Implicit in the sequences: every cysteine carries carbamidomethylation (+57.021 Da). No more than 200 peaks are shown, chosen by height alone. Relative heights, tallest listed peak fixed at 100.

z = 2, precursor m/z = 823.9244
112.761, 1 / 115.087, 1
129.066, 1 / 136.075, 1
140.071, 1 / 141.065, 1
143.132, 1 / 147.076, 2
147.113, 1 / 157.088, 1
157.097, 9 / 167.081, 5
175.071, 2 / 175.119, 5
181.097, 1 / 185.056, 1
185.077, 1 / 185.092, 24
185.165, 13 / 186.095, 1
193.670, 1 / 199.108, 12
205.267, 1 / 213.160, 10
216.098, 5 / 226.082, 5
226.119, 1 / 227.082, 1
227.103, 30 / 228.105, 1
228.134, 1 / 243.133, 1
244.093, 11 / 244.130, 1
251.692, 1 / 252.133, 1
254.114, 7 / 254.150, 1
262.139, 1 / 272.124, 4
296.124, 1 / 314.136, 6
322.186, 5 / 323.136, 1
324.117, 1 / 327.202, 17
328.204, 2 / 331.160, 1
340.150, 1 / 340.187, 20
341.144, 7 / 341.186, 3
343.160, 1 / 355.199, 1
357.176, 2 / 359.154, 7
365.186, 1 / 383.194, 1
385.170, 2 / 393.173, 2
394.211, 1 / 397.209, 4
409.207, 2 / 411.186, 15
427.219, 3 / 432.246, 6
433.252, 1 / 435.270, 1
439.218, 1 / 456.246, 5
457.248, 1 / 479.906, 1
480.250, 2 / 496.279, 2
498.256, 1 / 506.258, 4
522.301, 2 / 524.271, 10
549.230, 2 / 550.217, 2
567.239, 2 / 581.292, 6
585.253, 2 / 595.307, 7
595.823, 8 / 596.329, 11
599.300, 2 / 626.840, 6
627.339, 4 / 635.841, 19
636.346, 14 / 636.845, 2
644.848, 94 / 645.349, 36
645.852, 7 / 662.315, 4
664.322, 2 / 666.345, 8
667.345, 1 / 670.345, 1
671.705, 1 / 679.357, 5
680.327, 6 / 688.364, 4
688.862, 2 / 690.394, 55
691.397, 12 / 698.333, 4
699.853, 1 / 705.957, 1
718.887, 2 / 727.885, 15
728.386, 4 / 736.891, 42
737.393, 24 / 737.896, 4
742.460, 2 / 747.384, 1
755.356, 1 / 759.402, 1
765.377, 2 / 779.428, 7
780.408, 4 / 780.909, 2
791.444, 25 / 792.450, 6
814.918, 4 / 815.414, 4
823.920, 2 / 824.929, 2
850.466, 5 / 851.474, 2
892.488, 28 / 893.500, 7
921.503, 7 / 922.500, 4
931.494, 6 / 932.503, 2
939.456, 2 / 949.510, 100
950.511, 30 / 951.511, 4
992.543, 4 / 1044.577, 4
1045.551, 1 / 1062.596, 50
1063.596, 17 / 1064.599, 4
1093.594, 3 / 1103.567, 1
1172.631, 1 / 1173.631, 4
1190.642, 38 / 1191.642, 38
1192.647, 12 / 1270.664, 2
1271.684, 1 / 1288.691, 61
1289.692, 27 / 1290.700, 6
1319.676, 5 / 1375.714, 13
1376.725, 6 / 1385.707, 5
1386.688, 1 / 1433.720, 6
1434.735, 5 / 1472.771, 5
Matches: {"SSPSPELGTTPASIFR": "99%"}
Chemical formula: C72H115N19O25 | Calculated mass: 1645.8312 Da | Precursor error: +1.9 ppm | Intensity explained: 78% | Cleavages seen: 14 of 15 | Protein: GAS2-like protein 1 (GAS2L1, Q99501) | Protein's organism: Homo sapiens | Precursor neutral mass: 1645.834 Da | Order not shown by the fragments: P11-A12
Fragment annotation:
ion	m/z
a2+	147.08
SP-CO internal	157.10
SP-H2O internal	167.08
b2+	175.07
y1+	175.12
TP-H2O internal	181.10
SP internal	185.09
SP internal M+1	186.10
TP internal	199.11
PE internal	227.10
PE internal M+1	228.11
EL internal	243.13
a3+	244.13
b3-H2O+	254.11
b3+	272.12
SPE-H2O internal	296.12
SPE internal	314.14
y2+	322.19
a4+	331.16
PEL internal	340.19
b4-H2O+	341.14
GTTP internal	357.18
b4+	359.15
PELG internal	397.21
PSPE internal	411.19
SPEL internal	427.22
y3+	435.27
PELGT internal	498.26
y4+	522.30
PSPEL internal	524.27
b6-H2O+	567.24
PSPELG internal	581.29
b6+	585.25
y11++	596.33
PELGTT internal	599.30
y12-H2O++	635.84
y12-H2O++ M+1	636.35
y12-H2O++ M+2	636.85
y12++	644.85
y12++ M+1	645.35
y12++ M+2	645.85
a7+	670.35
y13-H2O++	679.36
b7-H2O+	680.33
y13++	688.36
y13++ M+1	688.86
y6+	690.39
y6+ M+1	691.40
b7+	698.33
y14-H2O++	727.89
y14-H2O++ M+1	728.39
y14++	736.89
y14++ M+1	737.39
y14++ M+2	737.90
b8+	755.36
y15++	780.41
y15++ M+1	780.91
y7+	791.44
y7+ M+1	792.45
p-H2O++	814.92
p-H2O++ M+1	815.41
p++	823.92
y8+	892.49
y9-H2O+	931.49
y9-H2O+ M+1	932.50
y9+	949.51
y9+ M+1	950.51
y9+ M+2	951.51
y10-H2O+	1044.58
y10+	1062.60
y10+ M+1	1063.60
y10+ M+2	1064.60
y11-H2O+	1173.63
y11+	1191.64
y11+ M+1	1192.65
y12-H2O+	1270.66
y12+	1288.69
y12+ M+1	1289.69
y12+ M+2	1290.70
y13+	1375.71
y13+ M+1	1376.73
y14+	1472.77

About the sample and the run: The biological source of the sample is Homo sapiens. Precursor fragmentation: HCD.